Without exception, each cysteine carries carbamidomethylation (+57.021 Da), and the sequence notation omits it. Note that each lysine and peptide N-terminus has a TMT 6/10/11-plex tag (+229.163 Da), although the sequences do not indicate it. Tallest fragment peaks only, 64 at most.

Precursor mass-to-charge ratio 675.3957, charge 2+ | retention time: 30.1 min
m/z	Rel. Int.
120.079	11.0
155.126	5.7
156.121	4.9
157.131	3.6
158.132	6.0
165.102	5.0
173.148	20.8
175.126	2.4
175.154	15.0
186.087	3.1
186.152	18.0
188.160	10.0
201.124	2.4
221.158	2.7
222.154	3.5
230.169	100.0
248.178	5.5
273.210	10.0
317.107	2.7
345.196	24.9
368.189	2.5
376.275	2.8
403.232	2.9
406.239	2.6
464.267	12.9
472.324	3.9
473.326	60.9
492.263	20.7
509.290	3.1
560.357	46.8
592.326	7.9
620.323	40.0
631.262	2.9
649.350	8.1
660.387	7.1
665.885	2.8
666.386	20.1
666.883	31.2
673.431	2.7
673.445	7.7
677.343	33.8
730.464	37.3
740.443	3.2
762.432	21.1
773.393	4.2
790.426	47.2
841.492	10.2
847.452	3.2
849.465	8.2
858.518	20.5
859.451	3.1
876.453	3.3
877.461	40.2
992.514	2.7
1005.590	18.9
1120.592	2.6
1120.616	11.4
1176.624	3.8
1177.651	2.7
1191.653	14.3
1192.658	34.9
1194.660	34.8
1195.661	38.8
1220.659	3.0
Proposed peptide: DFQGISPK
How sure: very high
Mods: only the fixed ones
Intensity explained: 68%
From protein: Large ribosomal subunit protein uL5c (rpl5, A0A0S2IDM4)
Position in protein: 114-121
Neutral mass: 1348.777 Da
Order not fixed by the main ion series: none
Peak assignments: 120.079 imm. F | 186.087 int. QG | 201.124 int. IS | 230.169 intact tag | 345.196 b1 | 376.275 y1 | 464.267 a2 | 473.326 y2 | 492.263 b2 | 560.357 y3 | 592.326 a3 | 620.323 b3 | 649.350 a4 | 666.386 p-18(2+) | 666.883 p-17(2+) | 673.445 y4 | 677.343 b4 | 730.464 y5 | 762.432 a5 | 773.393 b5-17 | 790.426 b5 | 841.492 y6-17 | 849.465 a6 | 858.518 y6 | 859.451 b6-18 | 877.461 b6 | 1005.590 y7

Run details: The study profiles the proteins of extracellular vesicles isolated from the culture medium of the microalga Haematococcus pluvialis at three growth stages (green vegetative motile, green nonmotile, red nonmotile cyst), grown under high light and sodium acetate stress. Two biological replicates per stage were TMT-labelled, pooled, and fractionated by HPLC before LC-MS/MS. Digestion of the proteins employed trypsin.